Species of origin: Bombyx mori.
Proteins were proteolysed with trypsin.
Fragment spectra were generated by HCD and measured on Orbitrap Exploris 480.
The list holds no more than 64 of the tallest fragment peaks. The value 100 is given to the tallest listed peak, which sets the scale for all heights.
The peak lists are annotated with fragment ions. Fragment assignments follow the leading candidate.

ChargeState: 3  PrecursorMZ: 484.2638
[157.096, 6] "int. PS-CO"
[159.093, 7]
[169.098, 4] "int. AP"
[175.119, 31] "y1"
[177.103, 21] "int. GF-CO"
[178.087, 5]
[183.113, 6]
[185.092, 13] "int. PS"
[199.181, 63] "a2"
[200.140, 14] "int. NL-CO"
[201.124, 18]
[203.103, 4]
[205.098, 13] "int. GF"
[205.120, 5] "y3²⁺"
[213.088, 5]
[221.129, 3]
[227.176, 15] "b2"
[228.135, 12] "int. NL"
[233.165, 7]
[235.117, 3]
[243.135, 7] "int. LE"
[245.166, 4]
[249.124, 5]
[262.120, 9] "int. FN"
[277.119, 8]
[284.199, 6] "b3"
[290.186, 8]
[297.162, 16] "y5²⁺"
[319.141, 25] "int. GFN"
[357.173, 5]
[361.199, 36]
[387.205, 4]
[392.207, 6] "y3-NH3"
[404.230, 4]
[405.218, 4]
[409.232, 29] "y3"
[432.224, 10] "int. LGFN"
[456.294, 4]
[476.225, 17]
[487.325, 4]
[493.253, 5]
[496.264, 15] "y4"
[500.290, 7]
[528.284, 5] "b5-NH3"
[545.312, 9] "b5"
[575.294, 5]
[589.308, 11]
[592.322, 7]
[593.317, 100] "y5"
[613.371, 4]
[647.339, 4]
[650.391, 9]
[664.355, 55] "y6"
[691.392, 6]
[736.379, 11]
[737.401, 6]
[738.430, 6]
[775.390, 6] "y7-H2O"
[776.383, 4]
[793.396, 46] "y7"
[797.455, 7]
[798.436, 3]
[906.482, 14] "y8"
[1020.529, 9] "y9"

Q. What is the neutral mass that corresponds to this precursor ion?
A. A neutral mass of 1449.770 Da follows from (m/z − 1.00728) × 3.

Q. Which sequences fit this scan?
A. {"LLGFNLEAPSPHR": "99%"}

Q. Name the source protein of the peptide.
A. Cyclin-Q (101735856, A0A8R1WER1), residues 131 to 143.

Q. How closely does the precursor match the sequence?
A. Against the calculated m/z of 484.2649, the error is -2.3 ppm.